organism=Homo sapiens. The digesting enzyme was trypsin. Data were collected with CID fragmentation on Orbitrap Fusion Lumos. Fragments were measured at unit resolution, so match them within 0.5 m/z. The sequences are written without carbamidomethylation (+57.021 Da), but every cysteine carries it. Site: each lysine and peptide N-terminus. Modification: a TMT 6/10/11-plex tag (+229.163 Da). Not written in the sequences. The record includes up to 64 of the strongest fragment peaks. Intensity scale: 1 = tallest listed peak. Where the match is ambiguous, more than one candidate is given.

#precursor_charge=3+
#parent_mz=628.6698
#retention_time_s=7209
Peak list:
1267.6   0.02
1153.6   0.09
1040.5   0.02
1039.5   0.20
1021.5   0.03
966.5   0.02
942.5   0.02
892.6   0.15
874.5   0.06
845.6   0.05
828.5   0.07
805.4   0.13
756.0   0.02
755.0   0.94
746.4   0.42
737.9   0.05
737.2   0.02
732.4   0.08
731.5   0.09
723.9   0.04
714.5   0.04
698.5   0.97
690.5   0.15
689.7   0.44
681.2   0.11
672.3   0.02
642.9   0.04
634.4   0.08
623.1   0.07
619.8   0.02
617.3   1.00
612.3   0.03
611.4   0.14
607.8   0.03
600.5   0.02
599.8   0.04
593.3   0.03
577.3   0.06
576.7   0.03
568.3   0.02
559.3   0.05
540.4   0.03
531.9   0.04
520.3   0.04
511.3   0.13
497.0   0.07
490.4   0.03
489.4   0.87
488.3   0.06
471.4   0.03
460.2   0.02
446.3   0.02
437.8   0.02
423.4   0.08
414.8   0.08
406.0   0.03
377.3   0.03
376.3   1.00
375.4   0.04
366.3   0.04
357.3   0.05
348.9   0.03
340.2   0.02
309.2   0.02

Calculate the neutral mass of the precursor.
First m/z − 1.00728, then × 3: 1882.988 Da.

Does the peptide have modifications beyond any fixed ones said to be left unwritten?
The answer is no.

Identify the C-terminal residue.
Lysine (K)

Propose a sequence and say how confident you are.
1) LSEMDSFNNQLK (prob. 99%)

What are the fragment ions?
ion	m/z
y3	617.3
y1	376.3
b10 2+	698.5
b11 2+	755.0
y2	489.4
b7	1039.5
b4	690.5
b6	892.6
b5	805.4
b7-H2O 2+	511.3
b8	1153.6
y4	731.5
b9 2+	634.4
y6 2+	497.0
y5-NH3	828.5
b6-H2O	874.5
b8 2+	577.3
y5	845.6
b3	559.3
b7 2+	520.3
y4 2+	366.3
y4-NH3	714.5
y1 M+1	377.3
y2 M+1	490.4
b7-H2O	1021.5
y7 2+	540.4
y2-H2O	471.4
b7 M+1	1040.5
b9	1267.6
y3 2+	309.2

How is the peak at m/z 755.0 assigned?
Identity of m/z 755.0: b11 2+ - the first 11 residues (LSEMDSFNNQL), charge 2+.

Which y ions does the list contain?
y1, y2, y3, y4, y5, y6 and y7.